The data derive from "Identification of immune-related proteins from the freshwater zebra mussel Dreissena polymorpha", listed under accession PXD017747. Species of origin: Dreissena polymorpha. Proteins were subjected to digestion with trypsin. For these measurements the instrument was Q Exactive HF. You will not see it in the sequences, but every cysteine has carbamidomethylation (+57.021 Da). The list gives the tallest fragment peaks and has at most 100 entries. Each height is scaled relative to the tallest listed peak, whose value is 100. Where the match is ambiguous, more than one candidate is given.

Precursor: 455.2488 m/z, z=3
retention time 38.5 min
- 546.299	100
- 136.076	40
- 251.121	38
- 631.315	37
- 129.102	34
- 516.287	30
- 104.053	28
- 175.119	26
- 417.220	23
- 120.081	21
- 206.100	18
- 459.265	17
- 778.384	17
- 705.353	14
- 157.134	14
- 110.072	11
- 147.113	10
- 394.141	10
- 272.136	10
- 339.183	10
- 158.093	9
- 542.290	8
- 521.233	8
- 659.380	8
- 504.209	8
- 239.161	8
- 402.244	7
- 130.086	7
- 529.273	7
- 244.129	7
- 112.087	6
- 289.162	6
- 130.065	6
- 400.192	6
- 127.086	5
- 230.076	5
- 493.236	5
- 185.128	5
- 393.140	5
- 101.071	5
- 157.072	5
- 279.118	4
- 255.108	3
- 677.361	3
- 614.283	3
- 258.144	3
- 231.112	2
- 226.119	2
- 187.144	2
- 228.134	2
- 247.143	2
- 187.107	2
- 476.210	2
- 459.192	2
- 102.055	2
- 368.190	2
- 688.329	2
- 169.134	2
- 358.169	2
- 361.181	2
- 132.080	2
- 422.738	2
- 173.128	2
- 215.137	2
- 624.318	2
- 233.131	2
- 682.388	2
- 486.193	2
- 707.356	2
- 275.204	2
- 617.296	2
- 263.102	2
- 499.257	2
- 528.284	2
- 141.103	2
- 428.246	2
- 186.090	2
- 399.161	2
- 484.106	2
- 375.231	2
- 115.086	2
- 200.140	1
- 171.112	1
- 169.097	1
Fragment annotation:
m/z 175.119: y1
m/z 289.162: y2
m/z 402.244: y3
m/z 459.265: y4
m/z 546.299: y5
m/z 659.380: y6
m/z 185.128: b2
m/z 428.246: b4
m/z 542.290: b5
m/z 705.353: b6
m/z 158.093: y1-NH3
m/z 272.136: y2-NH3
m/z 528.284: y5-H2O
m/z 529.273: y5-NH3
m/z 688.329: b6-NH3
m/z 157.134: a2
m/z 677.361: a6
m/z 258.144: internal-ISG
m/z 358.169: internal-KDN
m/z 393.140: internal-DNY
m/z 521.233: internal-KDNY
m/z 112.087: imm(R-NH3)
m/z 136.076: imm(Y)
Candidate: AIKDNYISGLNR
Assignment confidence: 0.99
Lower-ranked matches: none found
Mods: none; Precursor mass error: -0.7 ppm; Bonds covered: 9 of 11; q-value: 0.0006; Source protein: LIM zinc-binding domain-containing protein (DPMN_008445, A0A9D4MW54); Residues: 534-545; Neutral mass: 1362.725 Da; Residues the ladder does not order: A1-I2, K3-D4